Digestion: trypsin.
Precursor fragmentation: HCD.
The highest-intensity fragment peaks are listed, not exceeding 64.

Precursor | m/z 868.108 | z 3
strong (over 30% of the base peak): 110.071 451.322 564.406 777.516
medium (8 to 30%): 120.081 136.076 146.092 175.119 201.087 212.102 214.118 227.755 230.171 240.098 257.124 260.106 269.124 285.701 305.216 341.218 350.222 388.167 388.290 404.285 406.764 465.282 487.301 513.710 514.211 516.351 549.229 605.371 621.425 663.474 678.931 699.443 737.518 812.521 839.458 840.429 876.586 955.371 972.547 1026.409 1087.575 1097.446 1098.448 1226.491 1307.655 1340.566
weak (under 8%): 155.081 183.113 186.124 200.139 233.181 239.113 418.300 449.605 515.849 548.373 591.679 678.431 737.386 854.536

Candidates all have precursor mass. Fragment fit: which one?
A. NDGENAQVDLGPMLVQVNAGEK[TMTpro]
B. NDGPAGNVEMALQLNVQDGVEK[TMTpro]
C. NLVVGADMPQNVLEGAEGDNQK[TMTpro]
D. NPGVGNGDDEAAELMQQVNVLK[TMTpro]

Candidate D. Ion types: b and y; matched: 1 for A, 1 for B, 1 for C and 11 for D.

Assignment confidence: 99%
Fragment matches: 212.10 is b2 | 214.12 is internal-GVG | 269.12 is b3 | 305.22 is intact tag | 388.17 is internal-MQQ | 451.32 is y1 | 564.41 is y2 | 663.47 is y3 | 777.52 is y4 | 876.59 is y5 | 955.37 is b10 | 1026.41 is b11 | 1097.45 is b12 | 1098.45 is b12 isotope | 1226.49 is b13